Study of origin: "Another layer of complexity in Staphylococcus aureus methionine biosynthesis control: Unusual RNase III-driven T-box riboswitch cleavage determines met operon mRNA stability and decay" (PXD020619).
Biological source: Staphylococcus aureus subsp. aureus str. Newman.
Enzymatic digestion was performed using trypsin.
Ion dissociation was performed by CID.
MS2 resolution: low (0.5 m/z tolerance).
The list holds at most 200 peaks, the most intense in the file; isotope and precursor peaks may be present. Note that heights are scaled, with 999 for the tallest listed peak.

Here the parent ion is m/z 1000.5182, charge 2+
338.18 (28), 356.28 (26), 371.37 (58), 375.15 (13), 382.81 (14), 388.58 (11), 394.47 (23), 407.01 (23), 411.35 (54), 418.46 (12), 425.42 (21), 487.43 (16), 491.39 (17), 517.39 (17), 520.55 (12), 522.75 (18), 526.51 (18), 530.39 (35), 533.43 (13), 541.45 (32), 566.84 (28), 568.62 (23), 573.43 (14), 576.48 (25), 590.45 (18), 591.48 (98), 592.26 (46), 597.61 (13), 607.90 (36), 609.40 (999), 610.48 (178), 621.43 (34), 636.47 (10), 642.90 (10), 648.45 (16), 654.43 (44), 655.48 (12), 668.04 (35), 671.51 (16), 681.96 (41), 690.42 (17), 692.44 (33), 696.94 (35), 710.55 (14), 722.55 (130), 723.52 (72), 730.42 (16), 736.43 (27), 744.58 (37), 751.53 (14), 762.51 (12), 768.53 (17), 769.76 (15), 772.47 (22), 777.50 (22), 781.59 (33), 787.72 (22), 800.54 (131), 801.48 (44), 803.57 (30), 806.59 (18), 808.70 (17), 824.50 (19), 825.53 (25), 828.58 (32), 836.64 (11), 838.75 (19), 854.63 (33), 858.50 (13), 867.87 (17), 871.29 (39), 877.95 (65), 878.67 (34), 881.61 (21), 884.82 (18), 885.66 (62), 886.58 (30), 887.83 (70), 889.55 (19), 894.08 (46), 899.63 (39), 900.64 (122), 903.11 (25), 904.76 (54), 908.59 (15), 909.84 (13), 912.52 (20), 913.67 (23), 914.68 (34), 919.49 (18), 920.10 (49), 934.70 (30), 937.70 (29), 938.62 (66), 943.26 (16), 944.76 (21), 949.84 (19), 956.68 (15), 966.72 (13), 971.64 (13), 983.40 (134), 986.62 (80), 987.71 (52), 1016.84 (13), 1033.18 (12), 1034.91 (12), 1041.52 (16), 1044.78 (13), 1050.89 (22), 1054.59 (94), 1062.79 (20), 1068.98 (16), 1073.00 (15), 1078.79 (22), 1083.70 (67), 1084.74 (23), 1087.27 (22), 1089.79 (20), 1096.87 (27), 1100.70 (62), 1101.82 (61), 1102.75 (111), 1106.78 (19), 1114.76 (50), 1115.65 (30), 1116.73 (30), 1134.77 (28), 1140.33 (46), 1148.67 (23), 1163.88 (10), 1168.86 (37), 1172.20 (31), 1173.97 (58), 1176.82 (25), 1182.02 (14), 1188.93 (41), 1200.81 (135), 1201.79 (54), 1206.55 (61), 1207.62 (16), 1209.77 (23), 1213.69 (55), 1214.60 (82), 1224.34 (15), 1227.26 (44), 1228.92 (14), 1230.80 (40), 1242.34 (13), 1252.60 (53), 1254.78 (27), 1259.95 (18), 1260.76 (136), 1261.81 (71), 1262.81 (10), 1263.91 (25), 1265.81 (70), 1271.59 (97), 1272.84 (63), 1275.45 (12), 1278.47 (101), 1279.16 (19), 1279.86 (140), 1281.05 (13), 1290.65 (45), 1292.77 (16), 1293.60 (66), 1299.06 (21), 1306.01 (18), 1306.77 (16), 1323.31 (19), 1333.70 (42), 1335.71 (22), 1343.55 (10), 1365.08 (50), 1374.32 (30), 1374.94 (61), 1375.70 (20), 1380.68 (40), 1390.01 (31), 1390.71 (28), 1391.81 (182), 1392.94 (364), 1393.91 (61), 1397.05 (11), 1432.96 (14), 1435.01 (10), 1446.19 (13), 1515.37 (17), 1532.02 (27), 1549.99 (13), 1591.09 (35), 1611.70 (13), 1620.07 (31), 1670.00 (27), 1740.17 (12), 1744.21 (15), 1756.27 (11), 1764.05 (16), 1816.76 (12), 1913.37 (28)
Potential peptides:
1. ILELMEAVDTYIPTPER[+10.0083] [near certain, 99%]
PTMs: a heavy SILAC label on R17; Elemental formula: C83[13C]6H144N16[15N]4O29S; Calculated mass: 1999.0211 Da; Precursor mass error: +0.3 ppm; Cleavages seen: 9 of 16; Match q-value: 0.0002; Source protein: Elongation factor Tu (tuf, A6QEK0); Protein positions: 189-205; Taxon: Staphylococcus aureus
Peak assignments:
m/z 411.35: y3
m/z 609.40: y5
m/z 722.55: y6
m/z 885.66: y7
m/z 986.62: y8
m/z 1200.81: y10
m/z 1271.59: y11
m/z 356.28: b3
m/z 800.54: b7
m/z 899.63: b8
m/z 1391.81: b12
m/z 591.48: y5-H2O
m/z 1083.70: y9-H2O
m/z 1254.78: y11-NH3
m/z 881.61: b8-H2O
m/z 1260.76: b11-H2O
m/z 772.47: a7
m/z 610.48: y5 iso1
m/z 723.52: y6 iso1
m/z 801.48: b7 iso1
m/z 886.58: y7 iso1
m/z 987.71: y8 iso1
m/z 1084.74: y9-H2O iso1
m/z 1201.79: y10 iso1
m/z 1261.81: b11-H2O iso1